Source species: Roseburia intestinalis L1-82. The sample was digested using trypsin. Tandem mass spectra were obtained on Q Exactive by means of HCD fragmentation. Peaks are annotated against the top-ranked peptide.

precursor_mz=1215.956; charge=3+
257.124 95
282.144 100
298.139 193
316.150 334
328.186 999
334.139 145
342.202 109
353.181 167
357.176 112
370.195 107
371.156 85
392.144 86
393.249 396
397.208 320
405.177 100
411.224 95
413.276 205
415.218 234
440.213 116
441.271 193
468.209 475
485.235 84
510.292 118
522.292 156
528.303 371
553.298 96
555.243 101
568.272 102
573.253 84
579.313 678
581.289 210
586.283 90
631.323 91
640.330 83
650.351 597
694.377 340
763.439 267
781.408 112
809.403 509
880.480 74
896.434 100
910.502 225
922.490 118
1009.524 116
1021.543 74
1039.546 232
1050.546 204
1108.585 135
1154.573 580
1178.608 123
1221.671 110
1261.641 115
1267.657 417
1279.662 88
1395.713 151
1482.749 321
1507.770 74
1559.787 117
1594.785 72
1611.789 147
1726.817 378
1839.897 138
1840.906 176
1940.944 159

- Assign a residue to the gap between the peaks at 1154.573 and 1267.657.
  Gap: 113.084 | Match: leucine or isoleucine (L/I) | Residue mass: 113.084

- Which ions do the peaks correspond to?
  257.12 = int. QQ | 282.14 = int. SPP | 298.14 = int. DIS-H2O | 316.15 = int. DIS | 328.19 = b3 | 334.14 = int. GEF | 342.20 = int. IDI | 353.18 = int. PPSA | 357.18 = int. DLQ | 371.16 = int. PSAD | 392.14 = int. DEF | 393.25 = y3 | 405.18 = int. AGEF | 413.28 = a4 | 441.27 = b4 | 468.21 = int. PPSAD | 485.24 = int. DLQQ | 510.29 = b5-H2O | 522.29 = y4 | 528.30 = b5 | 579.31 = y5 | 581.29 = int. PPSADL | 650.35 = y6 | 763.44 = y7 | 880.48 = b9 | 910.50 = y8 | 1021.54 = y9-H2O | 1039.55 = y9 | 1108.59 = b11 | 1154.57 = y10 | 1221.67 = b12 | 1267.66 = y11 | 1395.71 = y12 | 1482.75 = y13 | 1559.79 = y28++ | 1611.79 = y14 | 1726.82 = y15 | 1839.90 = y16 | 1840.91 = y16 M+1 | 1940.94 = y17

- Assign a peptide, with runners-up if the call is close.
  1. VIDISPPSADLIDLQQTIDESQIDEFLAGEFVK - 99%